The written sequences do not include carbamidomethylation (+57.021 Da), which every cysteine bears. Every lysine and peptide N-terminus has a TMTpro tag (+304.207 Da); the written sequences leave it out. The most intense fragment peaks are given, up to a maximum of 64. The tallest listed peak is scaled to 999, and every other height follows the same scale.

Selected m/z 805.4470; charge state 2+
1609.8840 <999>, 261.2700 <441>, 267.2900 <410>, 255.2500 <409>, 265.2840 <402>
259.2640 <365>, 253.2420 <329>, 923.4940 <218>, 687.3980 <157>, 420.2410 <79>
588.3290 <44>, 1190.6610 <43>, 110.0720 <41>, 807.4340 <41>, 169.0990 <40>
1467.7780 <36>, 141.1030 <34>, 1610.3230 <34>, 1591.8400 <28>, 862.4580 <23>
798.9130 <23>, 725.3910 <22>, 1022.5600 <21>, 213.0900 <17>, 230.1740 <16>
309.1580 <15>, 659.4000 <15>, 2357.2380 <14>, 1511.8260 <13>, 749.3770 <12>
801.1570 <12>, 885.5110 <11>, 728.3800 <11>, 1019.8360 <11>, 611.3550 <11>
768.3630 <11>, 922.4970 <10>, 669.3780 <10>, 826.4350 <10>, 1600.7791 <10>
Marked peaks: precursor (1609.8840), y6 (923.4940), b4 (687.3980), b1 (420.2410), b3 (588.3290), y9 (1190.6610), y4 (725.3910), y7 (1022.5600), a4 (659.4000), b6 (885.5110), y2 (611.3550), y5 (826.4350)
Putative IDs:
1. DPAVPTGGCK 90%
Formula: C57[13C]14H118N14[15N]4O21S; Theoretical neutral mass: 1608.8791 Da; Share of listed intensity explained: 37%; Backbone bonds with an ion: 6 of 9; Source protein: Aldehyde dehydrogenase family 16 member A1 (Aldh16a1, G3I000); Residues: 459-468; Measured neutral mass: 1608.879 Da; Residues the ladder does not order: P2-A3, C9-K10

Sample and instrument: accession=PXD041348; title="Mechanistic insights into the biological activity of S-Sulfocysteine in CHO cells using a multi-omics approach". The biological source of the sample is Cricetulus griseus. Conditions of this sample: run type: fraction series; strain: CHO-K1 GS; material: cells; extract: tryptic peptides, high pH reversed-phase fraction; fraction: fraction 2. The digestion used trypsin. The instrument in this experiment was timsTOF Pro.